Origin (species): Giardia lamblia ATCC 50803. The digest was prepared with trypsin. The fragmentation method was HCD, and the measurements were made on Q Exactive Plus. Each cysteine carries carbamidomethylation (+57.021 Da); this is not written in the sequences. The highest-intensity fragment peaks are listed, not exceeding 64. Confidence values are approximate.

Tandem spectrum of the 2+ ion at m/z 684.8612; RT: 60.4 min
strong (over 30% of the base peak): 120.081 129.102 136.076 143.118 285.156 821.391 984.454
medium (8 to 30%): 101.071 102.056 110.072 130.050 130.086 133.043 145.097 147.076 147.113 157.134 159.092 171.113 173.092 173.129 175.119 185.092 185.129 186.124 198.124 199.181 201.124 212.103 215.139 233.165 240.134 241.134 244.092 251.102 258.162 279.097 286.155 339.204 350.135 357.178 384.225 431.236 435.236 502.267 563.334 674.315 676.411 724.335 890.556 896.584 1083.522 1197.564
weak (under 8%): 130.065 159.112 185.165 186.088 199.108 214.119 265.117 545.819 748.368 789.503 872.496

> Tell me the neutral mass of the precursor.
A neutral mass of 1367.708 Da follows from (m/z − 1.00728) × 2.

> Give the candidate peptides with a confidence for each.
DYAETLIKPYR, almost certain, 99%

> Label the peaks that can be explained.
immonium E 102.056
immonium Y 136.076
y1 175.119
a2 251.102
b2 279.097
b3 350.135
y3 435.236
y9++ 545.819
y4 563.334
y5 676.411
y6 789.503
y7 890.556

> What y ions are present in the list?
y1, y3, y4, y5, y6, y7 and y9.